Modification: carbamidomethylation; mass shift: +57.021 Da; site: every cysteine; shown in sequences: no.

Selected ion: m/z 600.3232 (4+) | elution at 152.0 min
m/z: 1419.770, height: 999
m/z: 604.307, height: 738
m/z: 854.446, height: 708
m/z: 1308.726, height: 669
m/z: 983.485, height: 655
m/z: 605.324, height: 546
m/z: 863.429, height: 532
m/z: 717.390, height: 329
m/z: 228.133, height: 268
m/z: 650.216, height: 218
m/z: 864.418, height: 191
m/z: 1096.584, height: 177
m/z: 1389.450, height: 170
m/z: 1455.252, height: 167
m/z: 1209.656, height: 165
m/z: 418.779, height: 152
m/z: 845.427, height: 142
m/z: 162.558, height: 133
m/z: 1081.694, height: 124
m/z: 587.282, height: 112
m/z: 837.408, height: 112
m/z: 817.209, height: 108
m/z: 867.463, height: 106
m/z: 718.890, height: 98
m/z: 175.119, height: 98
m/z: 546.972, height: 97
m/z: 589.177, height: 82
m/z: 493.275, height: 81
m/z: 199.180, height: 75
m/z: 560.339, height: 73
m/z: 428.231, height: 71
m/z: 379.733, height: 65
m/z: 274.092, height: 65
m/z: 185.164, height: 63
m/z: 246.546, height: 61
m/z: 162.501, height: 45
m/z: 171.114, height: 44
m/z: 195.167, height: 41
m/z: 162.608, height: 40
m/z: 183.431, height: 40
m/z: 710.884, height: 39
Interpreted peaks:
y1: 175.119
y6: 717.390
y7: 854.446
y8: 983.485
y9: 1096.584
y10: 1209.656
y10 2+: 605.324
y11: 1308.726
y12 2+: 718.890
b5: 604.307
b8: 863.429
y7-NH3: 837.408
y12-NH3: 1419.770
b5-NH3: 587.282
b8-H2O: 845.427
internal AV: 171.114
internal VQ: 228.133
internal LIEH: 493.275
Best hit: KFDVNTSAVQVLIEHISNLDR
P(correct): 99%
Modified residues: none
Calculated mass: 2397.2652 Da
Error: -0.6 ppm
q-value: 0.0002
Source protein: Clathrin heavy chain (LOC113054353, A0A6P6KTS1)
Residues whose order the peaks leave open: K1-N5, T6-A8, I16-D20

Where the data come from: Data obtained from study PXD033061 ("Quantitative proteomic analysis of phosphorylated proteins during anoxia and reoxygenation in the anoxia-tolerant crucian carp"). Derived from Carassius carassius. Sample conditions: material: brain; extract: phosphopeptides (TiO2 enrichment). Protease used: trypsin. The spectra were recorded on Q Exactive.